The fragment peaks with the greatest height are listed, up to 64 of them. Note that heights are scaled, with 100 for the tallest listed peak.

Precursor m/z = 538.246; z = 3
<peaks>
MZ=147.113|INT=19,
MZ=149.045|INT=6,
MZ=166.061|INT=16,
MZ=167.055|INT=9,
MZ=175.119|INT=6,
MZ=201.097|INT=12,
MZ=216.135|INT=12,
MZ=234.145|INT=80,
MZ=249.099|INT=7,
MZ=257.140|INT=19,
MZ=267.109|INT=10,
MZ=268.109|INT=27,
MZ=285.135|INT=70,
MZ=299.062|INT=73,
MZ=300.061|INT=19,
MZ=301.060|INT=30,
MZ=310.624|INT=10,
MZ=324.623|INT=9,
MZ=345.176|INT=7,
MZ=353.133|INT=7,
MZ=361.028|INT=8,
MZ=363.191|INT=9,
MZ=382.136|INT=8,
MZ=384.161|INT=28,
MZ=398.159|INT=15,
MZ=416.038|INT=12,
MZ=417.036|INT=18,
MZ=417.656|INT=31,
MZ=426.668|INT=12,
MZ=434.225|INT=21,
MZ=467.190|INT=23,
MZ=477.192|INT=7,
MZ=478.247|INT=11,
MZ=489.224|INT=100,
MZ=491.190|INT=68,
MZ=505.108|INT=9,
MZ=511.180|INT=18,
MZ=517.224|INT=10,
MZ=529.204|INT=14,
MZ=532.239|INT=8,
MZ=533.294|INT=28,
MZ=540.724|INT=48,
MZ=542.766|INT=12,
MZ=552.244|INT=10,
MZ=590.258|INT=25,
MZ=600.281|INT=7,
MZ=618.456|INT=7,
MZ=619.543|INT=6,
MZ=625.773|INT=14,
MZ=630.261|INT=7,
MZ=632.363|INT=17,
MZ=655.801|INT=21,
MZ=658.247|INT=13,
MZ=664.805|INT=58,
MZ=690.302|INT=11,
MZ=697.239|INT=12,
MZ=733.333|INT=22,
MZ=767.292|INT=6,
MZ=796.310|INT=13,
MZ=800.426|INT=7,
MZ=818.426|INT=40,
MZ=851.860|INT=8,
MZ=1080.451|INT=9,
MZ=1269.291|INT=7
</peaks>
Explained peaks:
* 147.113 = y1
* 234.145 = y2
* 363.191 = y3
* 434.225 = y4
* 533.294 = y5
* 632.363 = y6
* 818.426 = y8
* 478.247 = y9++
* 542.766 = y10++
* 600.281 = y11++
* 664.805 = y12++
* 733.333 = y13++
* 489.224 = y13+++
* 285.135 = b2
* 529.204 = b4
* 658.247 = b5
* 398.159 = b6++
* 426.668 = b7++
* 491.190 = b8++
* 540.724 = b9++
* 590.258 = b10++
* 625.773 = b11++
* 690.302 = b12++
* 216.135 = y2-H2O
* 345.176 = y3-H2O
* 655.801 = y12-H2O++
* 257.140 = a2
* 532.239 = precursor-H2O+++
* 249.099 = internal-HE-H2O
* 267.109 = internal-HE
* 382.136 = internal-HED
* 511.180 = internal-HEDE
Candidates, best first: {"FHEDEHGEVVAESK": "secure, 99%"}
Modified residues: none
Molecular formula: C69H101N19O26
Backbone bonds with an ion: 13 of 13
Observed mass: 1611.716 Da

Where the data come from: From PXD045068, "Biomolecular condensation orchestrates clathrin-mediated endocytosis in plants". The sample originates from Arabidopsis thaliana. Sample conditions: strain: PSB-D; material: cell suspension culture. Peptides were produced with trypsin as the protease. Instrument used: Q Exactive.